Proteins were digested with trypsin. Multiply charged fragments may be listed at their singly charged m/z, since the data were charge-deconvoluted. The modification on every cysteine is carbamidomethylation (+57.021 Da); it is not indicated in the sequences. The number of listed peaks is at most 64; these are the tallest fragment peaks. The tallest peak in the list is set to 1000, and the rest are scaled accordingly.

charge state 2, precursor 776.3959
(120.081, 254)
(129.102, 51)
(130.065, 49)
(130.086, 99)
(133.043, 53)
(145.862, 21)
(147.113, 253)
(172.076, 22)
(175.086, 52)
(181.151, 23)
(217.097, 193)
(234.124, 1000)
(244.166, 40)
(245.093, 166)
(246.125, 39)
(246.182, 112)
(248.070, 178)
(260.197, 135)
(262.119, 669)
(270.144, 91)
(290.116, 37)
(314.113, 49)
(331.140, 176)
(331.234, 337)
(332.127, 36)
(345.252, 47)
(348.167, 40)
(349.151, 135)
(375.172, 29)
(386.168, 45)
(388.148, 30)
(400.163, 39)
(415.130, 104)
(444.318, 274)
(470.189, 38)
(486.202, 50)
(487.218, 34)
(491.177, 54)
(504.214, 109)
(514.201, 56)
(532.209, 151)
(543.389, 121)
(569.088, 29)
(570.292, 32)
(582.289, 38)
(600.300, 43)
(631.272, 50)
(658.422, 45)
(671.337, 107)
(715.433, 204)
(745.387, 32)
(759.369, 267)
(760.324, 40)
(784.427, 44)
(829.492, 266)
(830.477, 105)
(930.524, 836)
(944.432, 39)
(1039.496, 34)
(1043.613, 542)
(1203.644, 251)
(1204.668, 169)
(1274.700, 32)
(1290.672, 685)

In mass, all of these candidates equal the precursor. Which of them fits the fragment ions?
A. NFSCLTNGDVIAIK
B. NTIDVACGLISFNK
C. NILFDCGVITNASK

A (NFSCLTNGDVIAIK). b and y ions that find a matching peak: 13 for A, 2 for B and 1 for C.

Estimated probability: 99%
Peaks accounted for:
y1 147.113
y2 260.197
y3 331.234
y4 444.318
y5 543.389
y6 658.422
y7 715.433
y9 930.524
y10 1043.613
y11 1203.644
y12 1290.672
b2 262.119
b3 349.151
y1-H2O 129.102
y1-NH3 130.086
b2-NH3 245.093
b3-H2O 331.140
b3-NH3 332.127
b4-H2O 491.177
a2 234.124
int SC 248.070
int CLT 375.172
int NGDV 386.168
int TNGD 388.148
imm(F) 120.081
imm(C(cam)) 133.043